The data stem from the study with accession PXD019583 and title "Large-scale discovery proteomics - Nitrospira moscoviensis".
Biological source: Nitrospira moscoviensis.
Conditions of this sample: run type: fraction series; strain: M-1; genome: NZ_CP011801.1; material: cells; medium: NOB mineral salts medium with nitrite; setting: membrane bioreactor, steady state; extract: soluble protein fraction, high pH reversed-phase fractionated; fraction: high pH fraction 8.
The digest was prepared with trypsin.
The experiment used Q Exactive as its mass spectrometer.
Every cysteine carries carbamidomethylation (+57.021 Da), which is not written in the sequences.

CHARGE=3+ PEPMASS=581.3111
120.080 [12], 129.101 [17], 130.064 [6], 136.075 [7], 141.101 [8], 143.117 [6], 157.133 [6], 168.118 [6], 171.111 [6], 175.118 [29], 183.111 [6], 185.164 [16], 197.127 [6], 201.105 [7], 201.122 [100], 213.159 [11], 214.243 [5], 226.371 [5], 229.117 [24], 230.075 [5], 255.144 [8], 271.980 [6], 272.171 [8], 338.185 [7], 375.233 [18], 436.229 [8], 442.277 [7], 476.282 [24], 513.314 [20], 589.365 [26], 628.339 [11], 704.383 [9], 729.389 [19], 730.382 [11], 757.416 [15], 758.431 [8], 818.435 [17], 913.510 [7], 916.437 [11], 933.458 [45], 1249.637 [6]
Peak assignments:
ion	m/z
y1 +R	175.12
y2 +P	272.17
y4 +AV	442.28
y5 +A	513.31
y6 +D	628.34
y7 +T	729.39
y9 +AI	913.51
b2 +VI	213.16
y2-NH3	255.14
a2	185.16
Rank 1: VIAAASCGVAITDAAVPR
Match confidence: fairly high, 90%
Modifications: only the fixed ones; Molecular formula: C74H128N22O24S; Theoretical neutral mass: 1740.9193 Da; Backbone bonds with an ion: 8 of 17; From protein: histidine kinase (NITMOv2_0173, A0A0K2G6N9); Precursor neutral mass: 1740.911 Da; Order not fixed by the main ion series: V1-I2, A3-V9, A10-I11, A15-V16
Probable second peptide in the scan: DLDNDLTSLR/2 at m/z 581.29, with b2 229.12, y3 375.23, y4 476.28, y5 589.37, y7 818.44, y8 933.46